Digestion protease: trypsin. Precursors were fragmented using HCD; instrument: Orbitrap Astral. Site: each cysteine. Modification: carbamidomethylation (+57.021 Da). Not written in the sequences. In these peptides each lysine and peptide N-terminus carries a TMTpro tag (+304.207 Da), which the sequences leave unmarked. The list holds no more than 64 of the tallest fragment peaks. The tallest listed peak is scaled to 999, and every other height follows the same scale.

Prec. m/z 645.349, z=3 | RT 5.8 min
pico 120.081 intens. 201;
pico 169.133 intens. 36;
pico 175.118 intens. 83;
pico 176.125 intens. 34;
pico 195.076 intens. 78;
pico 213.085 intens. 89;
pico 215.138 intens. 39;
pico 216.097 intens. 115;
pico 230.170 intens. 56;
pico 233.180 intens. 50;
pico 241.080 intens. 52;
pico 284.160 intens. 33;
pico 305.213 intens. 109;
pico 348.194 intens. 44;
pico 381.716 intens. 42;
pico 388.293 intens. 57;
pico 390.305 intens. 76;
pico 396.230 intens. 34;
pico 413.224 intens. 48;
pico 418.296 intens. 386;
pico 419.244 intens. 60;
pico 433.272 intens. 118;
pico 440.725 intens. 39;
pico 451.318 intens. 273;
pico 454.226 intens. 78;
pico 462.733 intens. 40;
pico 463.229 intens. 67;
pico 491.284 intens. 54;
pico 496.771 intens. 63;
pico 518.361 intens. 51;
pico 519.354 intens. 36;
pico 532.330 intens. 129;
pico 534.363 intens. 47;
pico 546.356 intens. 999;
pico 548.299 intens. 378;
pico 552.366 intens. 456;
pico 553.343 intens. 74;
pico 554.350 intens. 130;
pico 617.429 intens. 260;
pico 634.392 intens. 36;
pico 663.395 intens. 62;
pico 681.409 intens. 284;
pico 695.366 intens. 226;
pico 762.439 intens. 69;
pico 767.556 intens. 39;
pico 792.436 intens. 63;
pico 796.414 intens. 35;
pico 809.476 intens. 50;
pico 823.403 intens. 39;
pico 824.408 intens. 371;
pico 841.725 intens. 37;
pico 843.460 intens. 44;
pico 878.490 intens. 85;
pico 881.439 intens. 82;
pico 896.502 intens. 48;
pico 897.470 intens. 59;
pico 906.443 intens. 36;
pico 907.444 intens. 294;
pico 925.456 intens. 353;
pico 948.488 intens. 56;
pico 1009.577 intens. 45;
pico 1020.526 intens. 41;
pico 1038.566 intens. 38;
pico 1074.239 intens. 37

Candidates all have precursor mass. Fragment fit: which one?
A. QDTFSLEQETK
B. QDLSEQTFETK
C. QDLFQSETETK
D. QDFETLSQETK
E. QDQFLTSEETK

Option D. The counts of b and y ions that match are 7 for A, 5 for B, 5 for C, 10 for D and 6 for E.

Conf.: almost certain, 99%
Ion assignments: 552.366 y2 | 548.299 b2 | 824.408 b4 | 925.456 b5 | 907.444 b5-H2O | 681.409 y3 | 451.318 y1 | 695.366 b3 | 120.081 imm F | 433.272 b1 | 216.097 int(SQ) | 305.213 tag ion | 878.490 y5-H2O | 792.436 y4-NH3 | 663.395 y3-H2O | 896.502 y5 | 1009.577 y6 | 1020.526 b6-H2O | 215.138 int(TL) | 796.414 a4 | 396.230 y4-H2O++